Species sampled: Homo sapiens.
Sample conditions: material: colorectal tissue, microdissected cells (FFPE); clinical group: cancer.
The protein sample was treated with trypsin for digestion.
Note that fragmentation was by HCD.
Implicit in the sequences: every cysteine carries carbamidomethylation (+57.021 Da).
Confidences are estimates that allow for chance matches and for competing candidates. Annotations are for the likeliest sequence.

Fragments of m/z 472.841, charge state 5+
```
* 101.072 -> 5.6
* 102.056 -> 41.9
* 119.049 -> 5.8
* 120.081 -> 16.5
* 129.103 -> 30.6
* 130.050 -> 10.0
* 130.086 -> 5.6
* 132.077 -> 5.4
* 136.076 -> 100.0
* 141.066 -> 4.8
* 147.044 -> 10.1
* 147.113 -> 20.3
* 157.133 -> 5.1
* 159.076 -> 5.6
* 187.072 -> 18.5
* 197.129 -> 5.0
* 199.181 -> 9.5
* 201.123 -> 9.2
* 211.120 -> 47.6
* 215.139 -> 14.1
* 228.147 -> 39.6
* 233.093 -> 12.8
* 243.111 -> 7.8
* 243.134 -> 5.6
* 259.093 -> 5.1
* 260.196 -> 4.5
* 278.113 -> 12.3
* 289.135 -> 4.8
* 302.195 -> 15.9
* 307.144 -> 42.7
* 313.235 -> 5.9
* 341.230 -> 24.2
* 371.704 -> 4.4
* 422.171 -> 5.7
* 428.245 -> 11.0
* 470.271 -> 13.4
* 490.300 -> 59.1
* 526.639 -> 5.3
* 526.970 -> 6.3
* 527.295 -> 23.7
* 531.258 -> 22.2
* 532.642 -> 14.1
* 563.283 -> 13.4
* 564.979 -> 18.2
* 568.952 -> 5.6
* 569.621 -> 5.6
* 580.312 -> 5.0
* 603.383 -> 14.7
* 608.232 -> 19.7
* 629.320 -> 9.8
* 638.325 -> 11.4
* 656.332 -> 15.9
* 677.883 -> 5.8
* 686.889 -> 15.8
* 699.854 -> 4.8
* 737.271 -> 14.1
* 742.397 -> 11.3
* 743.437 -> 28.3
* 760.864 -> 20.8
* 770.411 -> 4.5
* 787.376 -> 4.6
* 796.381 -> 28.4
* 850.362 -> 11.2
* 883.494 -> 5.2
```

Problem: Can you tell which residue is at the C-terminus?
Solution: That is lysine (K).

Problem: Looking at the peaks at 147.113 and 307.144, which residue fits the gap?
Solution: A residue mass of 160.031, that of cysteine (C) with carbamidomethylation, matches the observed gap of 160.031.

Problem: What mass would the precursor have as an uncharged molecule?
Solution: The neutral mass is 2359.169 Da, from (m/z − 1.00728) × 5.

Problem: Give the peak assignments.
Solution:
136.076 → Y immonium
211.120 → b2-NH3
307.144 → y2
102.056 → E immonium
228.147 → b2
129.103 → y1-H2O
796.381 → y13++
341.230 → b3
527.295 → b5
531.258 → y13+++
760.864 → y12++
147.113 → y1
608.232 → y5
187.072 → internal-EG
656.332 → b6
737.271 → y6
215.139 → internal-LE-CO
470.271 → b4
638.325 → b6-H2O
850.362 → y7
313.235 → a3
422.171 → y3
159.076 → internal-EG-CO
130.086 → y1-NH3
243.134 → internal-LE
568.952 → y14+++
289.135 → y2-H2O
787.376 → y13-H2O++

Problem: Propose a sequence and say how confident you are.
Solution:
1) ARLEGEIATYRHLLEGEDCK, probability 99%

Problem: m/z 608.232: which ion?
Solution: The annotation at m/z 608.232 is y5, which stands for the last 5 residues (GEDCK), charge 1+.

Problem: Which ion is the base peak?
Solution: It is Y immonium at m/z 136.076: the immonium ion of tyrosine.